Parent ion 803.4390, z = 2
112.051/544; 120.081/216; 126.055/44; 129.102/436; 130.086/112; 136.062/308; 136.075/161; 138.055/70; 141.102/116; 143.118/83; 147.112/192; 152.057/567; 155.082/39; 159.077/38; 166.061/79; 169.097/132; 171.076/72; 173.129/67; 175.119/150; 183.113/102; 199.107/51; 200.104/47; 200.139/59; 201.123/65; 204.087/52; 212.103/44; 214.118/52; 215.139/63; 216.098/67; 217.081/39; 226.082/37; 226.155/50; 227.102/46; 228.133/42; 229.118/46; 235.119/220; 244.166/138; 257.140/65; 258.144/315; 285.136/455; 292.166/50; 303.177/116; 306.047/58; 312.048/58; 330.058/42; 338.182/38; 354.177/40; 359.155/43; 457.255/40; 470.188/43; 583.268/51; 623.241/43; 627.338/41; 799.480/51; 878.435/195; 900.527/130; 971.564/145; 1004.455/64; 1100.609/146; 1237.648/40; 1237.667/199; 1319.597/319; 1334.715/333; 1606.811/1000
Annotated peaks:
| m/z | ion |
|---|---|
| 175.12 | y1 +R |
| 799.48 | y8 |
| 900.53 | y9 +T |
| 971.56 | y10 +A |
| 1100.61 | y11 +E |
| 1237.67 | y12 +H |
| 1334.72 | y13 +P |
| 201.12 | b2 +VT |
| 878.44 | b9 |
| 183.11 | b2-H2O |
| 173.13 | a2 |
| 244.17 | a3 |
Proposed sequence: VTAPHEATAGIIGVNR, 0.99
Molecular formula: C69H116N22O22 | Theoretical neutral mass: 1604.8635 Da | Precursor mass error: -0.0 ppm | Cleavages seen: 9 of 15 | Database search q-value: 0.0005 | Measured neutral mass: 1604.863 Da | Peptide ends: one end was not made by the enzyme | Stretches of unproven order: V1-T2, G10-N15

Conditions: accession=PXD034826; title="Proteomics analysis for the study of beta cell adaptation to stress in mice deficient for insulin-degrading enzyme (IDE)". Species sampled: Mus musculus. Sample conditions: strain: NOD; material: pancreatic islets. Proteins were subjected to digestion with trypsin. Instrument used: timsTOF. Multiply charged fragments may be listed at their singly charged m/z, since the data were charge-deconvoluted.